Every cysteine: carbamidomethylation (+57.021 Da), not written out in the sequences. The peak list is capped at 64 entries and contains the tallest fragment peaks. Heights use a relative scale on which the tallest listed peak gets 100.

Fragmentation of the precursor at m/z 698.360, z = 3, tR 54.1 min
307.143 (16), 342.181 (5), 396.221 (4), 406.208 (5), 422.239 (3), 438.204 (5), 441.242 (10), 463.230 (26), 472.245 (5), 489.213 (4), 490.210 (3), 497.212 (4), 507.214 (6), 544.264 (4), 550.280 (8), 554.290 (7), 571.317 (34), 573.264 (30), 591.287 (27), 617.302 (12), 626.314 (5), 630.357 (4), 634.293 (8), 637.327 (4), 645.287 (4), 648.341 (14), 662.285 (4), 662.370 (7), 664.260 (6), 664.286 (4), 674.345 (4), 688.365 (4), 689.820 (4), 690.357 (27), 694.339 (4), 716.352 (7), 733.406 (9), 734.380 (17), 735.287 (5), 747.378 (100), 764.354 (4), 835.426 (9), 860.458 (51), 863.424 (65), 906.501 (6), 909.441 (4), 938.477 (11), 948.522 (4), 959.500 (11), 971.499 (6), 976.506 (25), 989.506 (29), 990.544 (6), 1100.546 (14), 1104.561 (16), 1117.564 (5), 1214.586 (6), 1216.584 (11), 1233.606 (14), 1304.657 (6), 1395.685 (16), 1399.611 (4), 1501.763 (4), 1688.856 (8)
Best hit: KTQNVYELQELGVQGVCK, 0.99
Modified residues: only the fixed ones | Calculated mass: 2092.0623 Da | Share of listed intensity explained: 67% | Backbone bonds with an ion: 13 of 17 | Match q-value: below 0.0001 | Measured neutral mass: 2092.058 Da
Peak assignments:
747.378	y_7
863.424	b_7
860.458	y_8
571.317	b_5
989.506	y_9
690.357	y_6
591.287	y_5
463.230	y_4
976.506	b_8
734.380	b_6
307.143	y_2
1104.561	b_9
1100.546	y_10-NH3
1233.606	b_10
617.302	b_10^2+
1216.584	b_10-NH3
835.426	b_15-H2O^2+
550.280	y_10-H2O^2+
554.290	b_5-NH3
971.499	y_9-H2O
1117.564	y_10
472.245	b_4
406.208	y_3
544.264	b_9-NH3^2+

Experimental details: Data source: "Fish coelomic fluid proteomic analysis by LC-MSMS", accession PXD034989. Proteolysis: trypsin. Spectrometer: timsTOF Pro.